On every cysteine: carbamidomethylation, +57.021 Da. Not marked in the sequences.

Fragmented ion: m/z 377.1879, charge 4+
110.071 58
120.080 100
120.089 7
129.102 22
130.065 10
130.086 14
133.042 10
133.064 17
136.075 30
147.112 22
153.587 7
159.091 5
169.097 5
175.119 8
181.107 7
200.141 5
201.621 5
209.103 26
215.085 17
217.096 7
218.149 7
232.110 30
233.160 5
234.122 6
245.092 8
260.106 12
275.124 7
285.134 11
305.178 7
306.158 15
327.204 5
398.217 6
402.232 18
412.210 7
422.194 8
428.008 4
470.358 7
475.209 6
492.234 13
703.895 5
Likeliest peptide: CVYLFHHFPSAK
P(correct): 99%
Alternatives: nothing close
Elemental formula: C72H100N18O16S
Monoisotopic mass: 1504.7285 Da
Explained intensity: 67%
Cleavages seen: 6 of 11
Source protein: Putative SAM-dependent methyltransferase (NITMOv2_3500, A0A0K2GH06)
Position in protein: 55-66
Taxon: Nitrospira moscoviensis
Measured neutral mass: 1504.722 Da
Peak annotations: 147.112 (y1) | 218.149 (y2) | 305.178 (y3) | 402.232 (y4) | 201.621 (y4(2+)) | 412.210 (y7(2+)) | 260.106 (b2) | 129.102 (y1-H2O) | 130.086 (y1-NH3) | 200.141 (y2-H2O) | 133.042 (a1) | 232.110 (a2) | 275.124 (internal-HH) | 285.134 (internal-FH) | 398.217 (internal-LFH) | 422.194 (internal-FHH) | 110.071 (Imm-H) | 120.080 (Imm-F) | 136.075 (Imm-Y)

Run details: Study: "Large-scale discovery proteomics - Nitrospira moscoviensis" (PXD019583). The biological source of the sample is Nitrospira moscoviensis. Sample conditions: run type: fraction series; strain: M-1; genome: NZ_CP011801.1; material: cells; medium: NOB mineral salts medium with nitrite; setting: membrane bioreactor, steady state; extract: soluble protein fraction, high pH reversed-phase fractionated; fraction: high pH fraction 6. Digested with trypsin. These spectra were measured on Q Exactive.